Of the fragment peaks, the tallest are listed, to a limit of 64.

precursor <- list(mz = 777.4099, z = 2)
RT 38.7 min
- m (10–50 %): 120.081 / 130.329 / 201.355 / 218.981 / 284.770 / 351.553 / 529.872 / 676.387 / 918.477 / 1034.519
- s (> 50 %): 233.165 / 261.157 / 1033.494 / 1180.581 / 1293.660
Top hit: IFLFDNQTLGMVR (fairly high)
PTMs: none
Share of listed intensity explained: 73%
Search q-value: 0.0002
Organism: Eubacterium maltosivorans
Precursor neutral mass: 1552.805 Da
Fragment matches:
imm. F 120.081
a2 233.165
b2 261.157
y6 676.387
y8 918.477
y9 1033.494
y10 1180.581
y11 1293.660

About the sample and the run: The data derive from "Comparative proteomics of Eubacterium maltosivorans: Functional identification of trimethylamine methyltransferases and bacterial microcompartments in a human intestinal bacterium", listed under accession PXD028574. The sample comes from Eubacterium maltosivorans. The sample: material: cells; medium: basal medium with 2.5 g/L peptone and 2.5 g/L yeast extract; time: late exponential phase. The protease here was trypsin. Recorded with HCD fragmentation (instrument: Orbitrap Exploris 480).